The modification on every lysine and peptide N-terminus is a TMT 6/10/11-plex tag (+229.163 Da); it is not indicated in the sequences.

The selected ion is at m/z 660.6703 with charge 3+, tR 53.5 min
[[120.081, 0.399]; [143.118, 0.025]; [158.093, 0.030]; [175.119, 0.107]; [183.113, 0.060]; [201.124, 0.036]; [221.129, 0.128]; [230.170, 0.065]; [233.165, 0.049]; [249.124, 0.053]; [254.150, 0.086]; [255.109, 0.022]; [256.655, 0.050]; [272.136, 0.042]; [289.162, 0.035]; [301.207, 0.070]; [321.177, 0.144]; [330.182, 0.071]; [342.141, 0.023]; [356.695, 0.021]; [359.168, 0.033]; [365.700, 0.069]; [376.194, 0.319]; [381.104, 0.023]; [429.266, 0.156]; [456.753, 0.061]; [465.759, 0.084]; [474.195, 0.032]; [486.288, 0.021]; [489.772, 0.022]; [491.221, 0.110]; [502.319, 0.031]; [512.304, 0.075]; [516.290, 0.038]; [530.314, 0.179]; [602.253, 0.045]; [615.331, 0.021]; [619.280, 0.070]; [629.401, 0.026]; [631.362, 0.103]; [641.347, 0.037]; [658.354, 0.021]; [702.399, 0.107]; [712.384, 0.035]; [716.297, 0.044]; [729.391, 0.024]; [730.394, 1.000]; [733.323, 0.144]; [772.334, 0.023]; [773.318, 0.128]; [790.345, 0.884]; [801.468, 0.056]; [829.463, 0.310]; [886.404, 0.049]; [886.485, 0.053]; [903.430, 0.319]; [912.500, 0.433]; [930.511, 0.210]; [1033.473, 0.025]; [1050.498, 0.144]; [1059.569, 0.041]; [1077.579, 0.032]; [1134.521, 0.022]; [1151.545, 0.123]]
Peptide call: AQTEAVTFLGNQDSNR, 99%
Mods: only the fixed ones; Elemental formula: C80[13C]4H135N24[15N]O30; Precursor error: -1.0 ppm; Explained intensity: 85%; Bonds covered: 14 of 15; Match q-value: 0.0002; Protein: Polymerase (DNA-directed), delta interacting protein 2, isoform B (POLDIP2, Q8IPQ6); Protein positions: 202-217; Taxon: Drosophila melanogaster; Stretches of unproven order: E4-A5
Peaks accounted for:
mz,ion
730.394,b5
790.345,y7
912.500,b7-18
120.081,Imm-F
903.430,y8
376.194,y3
829.463,b6
930.511,b7
530.314,b3
429.266,b2
1050.498,y9
733.323,y6
773.318,y7-17
221.129,int(TF-28)
1151.545,y10
491.221,y4
175.119,y1
702.399,a5
512.304,b3-18
301.207,b1
619.280,y5
230.170,cleaved tag
183.113,int(VT-18)
801.468,a6
249.124,int(TF)
886.404,y8-17
602.253,y5-17
716.297,y6-17
272.136,y2-17
1059.569,b8-18
641.347,b4-18
201.124,int(VT)
712.384,b5-18
289.162,y2
359.168,y3-17
474.195,y4-17
1077.579,b8
502.319,a3
158.093,y1-17
1033.473,y9-17
772.334,y7-18
1134.521,y10-17

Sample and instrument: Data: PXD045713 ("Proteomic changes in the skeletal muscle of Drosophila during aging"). Taxonomy: Drosophila melanogaster. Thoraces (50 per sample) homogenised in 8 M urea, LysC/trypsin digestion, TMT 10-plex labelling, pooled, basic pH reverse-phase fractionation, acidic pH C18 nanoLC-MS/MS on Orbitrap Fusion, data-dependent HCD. Peptides were produced with trypsin as the protease. Mass spectrometer Orbitrap Fusion, fragmentation HCD.